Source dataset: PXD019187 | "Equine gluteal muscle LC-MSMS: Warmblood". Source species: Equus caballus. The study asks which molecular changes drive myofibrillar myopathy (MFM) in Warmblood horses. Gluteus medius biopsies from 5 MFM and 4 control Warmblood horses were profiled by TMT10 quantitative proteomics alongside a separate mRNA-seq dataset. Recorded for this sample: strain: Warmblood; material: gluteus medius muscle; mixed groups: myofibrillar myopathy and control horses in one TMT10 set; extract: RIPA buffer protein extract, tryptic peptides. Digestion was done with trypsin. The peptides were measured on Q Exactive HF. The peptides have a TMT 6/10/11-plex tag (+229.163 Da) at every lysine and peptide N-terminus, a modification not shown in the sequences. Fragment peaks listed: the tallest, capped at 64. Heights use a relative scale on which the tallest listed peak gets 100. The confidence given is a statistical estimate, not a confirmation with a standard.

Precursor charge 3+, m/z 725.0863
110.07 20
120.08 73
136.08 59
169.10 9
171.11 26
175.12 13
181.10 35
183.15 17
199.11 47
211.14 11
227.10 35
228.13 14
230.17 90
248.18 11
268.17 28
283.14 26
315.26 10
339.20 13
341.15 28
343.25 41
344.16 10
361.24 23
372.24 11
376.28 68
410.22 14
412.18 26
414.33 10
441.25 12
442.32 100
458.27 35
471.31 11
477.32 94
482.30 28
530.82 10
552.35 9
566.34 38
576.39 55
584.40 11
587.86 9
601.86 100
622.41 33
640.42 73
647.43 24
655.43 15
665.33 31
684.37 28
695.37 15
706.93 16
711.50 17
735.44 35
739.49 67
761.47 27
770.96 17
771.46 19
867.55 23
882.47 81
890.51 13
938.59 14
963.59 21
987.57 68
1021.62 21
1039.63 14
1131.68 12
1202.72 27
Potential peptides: {"LVPTVQATFPENAVTK": 0.99}
Bond coverage: 14 of 15
From protein: Ankyrin-1 (ANK1, A0A3Q2H0W2)
Position in protein: 1128-1143
Measured neutral mass: 2172.237 Da
Peak assignments: y1 = 376.28, y2 = 477.32, y3 = 576.39, y4 = 647.43, y5 = 761.47, y6 = 890.51, y7 = 987.57, b1 = 343.25, b2 = 442.32, b4 = 640.42, b5 = 739.49, b6 = 867.55, b7 = 938.59, b8 = 1039.63, b4-H2O = 622.41, b8-H2O = 1021.62, a1 = 315.26, a2 = 414.33, a5 = 711.50, int. AV = 171.11, int. PT-H2O = 181.10, int. PT = 199.11, int. PE = 227.10, int. VQ = 228.13, int. PEN = 341.15, int. PENA = 412.18, immonium F = 120.08, cleaved tag = 230.17